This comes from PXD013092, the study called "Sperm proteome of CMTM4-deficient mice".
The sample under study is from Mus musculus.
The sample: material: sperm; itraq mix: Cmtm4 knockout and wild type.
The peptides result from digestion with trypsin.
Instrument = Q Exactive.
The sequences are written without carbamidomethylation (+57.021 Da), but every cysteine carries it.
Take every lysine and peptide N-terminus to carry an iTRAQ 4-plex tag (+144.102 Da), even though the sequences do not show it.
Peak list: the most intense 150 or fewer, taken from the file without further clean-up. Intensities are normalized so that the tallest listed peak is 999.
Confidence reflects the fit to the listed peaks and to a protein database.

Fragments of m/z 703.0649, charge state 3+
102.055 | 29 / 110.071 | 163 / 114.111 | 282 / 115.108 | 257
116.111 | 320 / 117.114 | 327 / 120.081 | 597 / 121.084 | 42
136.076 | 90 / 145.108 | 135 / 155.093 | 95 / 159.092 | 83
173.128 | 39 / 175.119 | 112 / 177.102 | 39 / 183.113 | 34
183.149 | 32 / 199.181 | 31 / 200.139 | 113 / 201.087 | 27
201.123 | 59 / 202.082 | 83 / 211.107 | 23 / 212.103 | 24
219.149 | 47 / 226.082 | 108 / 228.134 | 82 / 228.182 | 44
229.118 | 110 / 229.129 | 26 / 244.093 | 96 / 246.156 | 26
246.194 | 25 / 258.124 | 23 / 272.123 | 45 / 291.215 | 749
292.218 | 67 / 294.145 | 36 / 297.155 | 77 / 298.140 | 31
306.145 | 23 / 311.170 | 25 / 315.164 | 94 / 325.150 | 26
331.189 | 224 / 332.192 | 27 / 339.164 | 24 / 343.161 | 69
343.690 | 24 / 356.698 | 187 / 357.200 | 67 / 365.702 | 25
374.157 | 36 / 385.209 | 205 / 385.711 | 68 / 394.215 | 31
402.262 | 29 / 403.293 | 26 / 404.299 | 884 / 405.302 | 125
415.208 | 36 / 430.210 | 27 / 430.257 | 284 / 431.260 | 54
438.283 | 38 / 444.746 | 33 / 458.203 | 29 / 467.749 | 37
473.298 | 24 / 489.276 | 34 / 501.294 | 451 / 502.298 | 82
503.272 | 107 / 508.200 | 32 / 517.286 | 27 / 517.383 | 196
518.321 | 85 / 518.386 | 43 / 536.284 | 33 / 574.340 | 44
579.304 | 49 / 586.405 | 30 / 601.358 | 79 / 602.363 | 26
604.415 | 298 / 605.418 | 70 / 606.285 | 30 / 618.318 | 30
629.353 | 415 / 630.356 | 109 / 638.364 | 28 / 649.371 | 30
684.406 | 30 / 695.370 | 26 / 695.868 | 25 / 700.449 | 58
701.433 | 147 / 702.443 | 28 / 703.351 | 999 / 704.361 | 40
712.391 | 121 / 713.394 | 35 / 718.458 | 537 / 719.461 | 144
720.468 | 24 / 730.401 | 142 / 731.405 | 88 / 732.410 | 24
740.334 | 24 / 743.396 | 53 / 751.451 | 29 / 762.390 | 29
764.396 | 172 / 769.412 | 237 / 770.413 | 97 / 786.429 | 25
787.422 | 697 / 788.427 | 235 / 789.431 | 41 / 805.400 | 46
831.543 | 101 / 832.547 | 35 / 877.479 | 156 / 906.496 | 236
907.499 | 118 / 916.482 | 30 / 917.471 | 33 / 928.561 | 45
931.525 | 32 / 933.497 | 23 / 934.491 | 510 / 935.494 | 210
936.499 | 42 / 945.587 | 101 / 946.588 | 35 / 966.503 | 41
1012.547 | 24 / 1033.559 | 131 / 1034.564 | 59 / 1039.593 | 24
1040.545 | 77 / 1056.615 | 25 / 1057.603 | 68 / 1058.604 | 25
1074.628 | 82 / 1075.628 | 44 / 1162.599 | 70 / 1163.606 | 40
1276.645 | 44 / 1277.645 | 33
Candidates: {"WVAQTGFVENINSILK": 0.99}
Mods: only the fixed ones | Chemical formula: C92[13C]6H155N23[15N]2O26 | Calculated monoisotopic mass: 2106.1717 Da | Mass error: +0.6 ppm | Explained intensity: 74% | Backbone bonds with an ion: 15 of 15 | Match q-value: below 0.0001 | Protein: Adenylate kinase 7 (Ak7, Q9D2H2) | Organism: Mus musculus | Observed mass: 2106.173 Da
Fragment matches:
404.299: y2
291.215: y1
787.422: b6
120.081: Imm-F
718.458: y5
934.491: b7
501.294: b3
629.353: b4
117.114: tag reporter
116.111: tag reporter
604.415: y4
430.257: b2
114.111: tag reporter
115.108: tag reporter
769.412: b6-H2O
906.496: a7
788.427: b6 iso1
331.189: b1
935.494: b7 iso1
517.383: y3
701.433: y5-NH3
719.461: y5 iso1
730.401: b5
145.108: whole tag
1033.559: b8
405.302: y2 iso1
712.391: b5-H2O
907.499: a7 iso1
200.139: internal NI-CO
229.118: internal VE
630.356: b4 iso1
226.082: internal EN-H2O
945.587: y7
831.543: y6
770.413: b6-H2O iso1
244.093: internal EN
315.164: internal INS
731.405: b5 iso1
202.082: internal NS
159.092: Imm-W
228.134: internal NI
1074.628: y8
502.298: b3 iso1
601.358: a4
297.155: internal INS-H2O
1162.599: b9
605.418: y4 iso1
343.161: internal VEN
1057.603: y8-NH3
292.218: y1 iso1
201.123: internal SI
1034.564: b8 iso1
700.449: y5-H2O
431.260: b2 iso1
928.561: y7-NH3
1276.645: b10
1075.628: y8 iso1
518.386: y3 iso1
121.084: Imm-F iso1
936.499: b7 iso2
789.431: b6 iso2
1163.606: b9 iso1
173.128: internal SI-CO
946.588: y7 iso1
832.547: y6 iso1
713.394: b5-H2O iso1
183.113: internal SI-H2O
1277.645: b10 iso1
917.471: b7-NH3
916.482: b7-H2O
586.405: y4-H2O
102.055: Imm-E
402.262: a2
332.192: b1 iso1
325.150: internal VEN-H2O
602.363: a4 iso1
1058.604: y8-NH3 iso1
1056.615: y8-H2O
473.298: y7²⁺
720.468: y5 iso2
732.410: b5 iso2
306.145: internal TGF
211.107: internal VE-H2O